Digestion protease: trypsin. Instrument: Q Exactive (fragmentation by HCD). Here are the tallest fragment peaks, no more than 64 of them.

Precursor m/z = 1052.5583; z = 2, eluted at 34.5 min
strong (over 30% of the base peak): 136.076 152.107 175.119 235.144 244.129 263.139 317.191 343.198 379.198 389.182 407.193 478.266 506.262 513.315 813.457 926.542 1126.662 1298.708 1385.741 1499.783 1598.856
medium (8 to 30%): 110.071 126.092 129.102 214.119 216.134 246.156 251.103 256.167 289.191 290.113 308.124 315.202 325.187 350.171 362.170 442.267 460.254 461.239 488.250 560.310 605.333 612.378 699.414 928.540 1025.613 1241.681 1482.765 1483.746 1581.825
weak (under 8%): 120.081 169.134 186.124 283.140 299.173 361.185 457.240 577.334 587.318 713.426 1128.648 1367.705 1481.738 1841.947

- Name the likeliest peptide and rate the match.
  VYSGVVNSGDTVLNSVK(+68.03)AAR
Certainty: 0.99

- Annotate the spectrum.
  y1: 175.119
y2: 246.156
y3: 317.191
y4: 513.315
y5: 612.378
y6: 699.414
y7: 813.457
y8: 926.542
y9: 1025.613
y10: 1126.662
y11: 1241.681
y12: 1298.708
y13: 1385.741
y14: 1499.783
y15: 1598.856
b2: 263.139
b3: 350.171
b4: 407.193
b5: 506.262
b6: 605.333
y14-NH3: 1482.765
y15-NH3: 1581.825
b4-H2O: 389.182
b5-H2O: 488.250
b6-H2O: 587.318
a2: 235.144
a4: 379.198
a5: 478.266
a6: 577.334
int(VN-CO): 186.124
int(VN): 214.119
int(SGV): 244.129
int(YS): 251.103
int(GVV): 256.167
int(YSG-H2O): 290.113
int(YSG): 308.124
int(SGVV): 343.198
Imm-Y: 136.076

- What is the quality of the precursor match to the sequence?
  The m/z should be 1052.5553 in theory, so the error is +2.9 ppm.

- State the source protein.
  Elongation factor G (fusA, P0A6N0), residues 338 to 357.